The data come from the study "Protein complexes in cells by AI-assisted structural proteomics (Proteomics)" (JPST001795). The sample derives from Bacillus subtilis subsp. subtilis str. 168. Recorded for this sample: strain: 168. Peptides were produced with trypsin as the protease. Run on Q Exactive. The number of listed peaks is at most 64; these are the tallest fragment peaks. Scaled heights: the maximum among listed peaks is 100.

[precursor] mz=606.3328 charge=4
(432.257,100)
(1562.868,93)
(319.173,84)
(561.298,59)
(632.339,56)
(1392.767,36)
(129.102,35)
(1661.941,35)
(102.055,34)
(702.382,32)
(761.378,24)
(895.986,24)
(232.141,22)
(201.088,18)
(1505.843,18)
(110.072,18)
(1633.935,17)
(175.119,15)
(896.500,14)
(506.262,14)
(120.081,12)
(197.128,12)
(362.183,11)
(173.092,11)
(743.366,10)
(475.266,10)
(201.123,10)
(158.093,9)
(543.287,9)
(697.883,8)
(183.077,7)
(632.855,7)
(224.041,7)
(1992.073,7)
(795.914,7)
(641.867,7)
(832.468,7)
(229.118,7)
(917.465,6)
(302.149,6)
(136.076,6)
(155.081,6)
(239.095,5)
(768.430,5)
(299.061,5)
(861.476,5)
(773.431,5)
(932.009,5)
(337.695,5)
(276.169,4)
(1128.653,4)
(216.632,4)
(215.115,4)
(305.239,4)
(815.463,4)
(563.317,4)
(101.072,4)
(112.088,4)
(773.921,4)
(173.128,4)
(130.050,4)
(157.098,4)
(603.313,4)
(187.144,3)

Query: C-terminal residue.
Residue: arginine (R).

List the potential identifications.
- KFTEPVIQALHQLGVEAELSGR (very high)

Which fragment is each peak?
175.119 y(1) | 232.141 y(2) | 319.173 y(3) | 432.257 y(4) | 216.632 y(4)^2 | 561.298 y(5) | 632.339 y(6) | 761.378 y(7) | 917.465 y(9) | 276.169 b(2) | 506.262 b(4) | 603.313 b(5) | 702.382 b(6) | 815.463 b(7) | 632.855 b(11)^2 | 1392.767 b(12) | 1505.843 b(13) | 1562.868 b(14) | 1661.941 b(15) | 895.986 b(16)^2 | 158.093 y(1)-NH3 | 215.115 y(2)-NH3 | 302.149 y(3)-NH3 | 543.287 y(5)-H2O | 743.366 y(7)-H2O | 795.914 y(15)-NH3^2 | 773.431 b(14)-NH3^2 | 1633.935 a(15) | 129.102 int. GV-CO | 157.098 int. GV | 173.092 int. EA-CO | 173.128 int. LS-CO | 183.077 int. EA-H2O | 197.128 int. PV | 201.088 int. EA | 201.123 int. LS | 229.118 int. VE | 101.072 immonium Q | 102.055 immonium E | 110.072 immonium H | 112.088 immonium R-NH3 | 120.081 immonium F

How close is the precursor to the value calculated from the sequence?
Theoretical m/z 606.3327; mass error +0.2 ppm.

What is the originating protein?
Lipoate-protein ligase LplJ (lplJ, O07608), residues 101 to 122.

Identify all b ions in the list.
b2, b4, b5, b6, b7, b11, b12, b13, b14, b15 and b16.

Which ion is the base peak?
m/z 432.257 is due to y(4), that is, the last 4 residues (LSGR), charge 1+.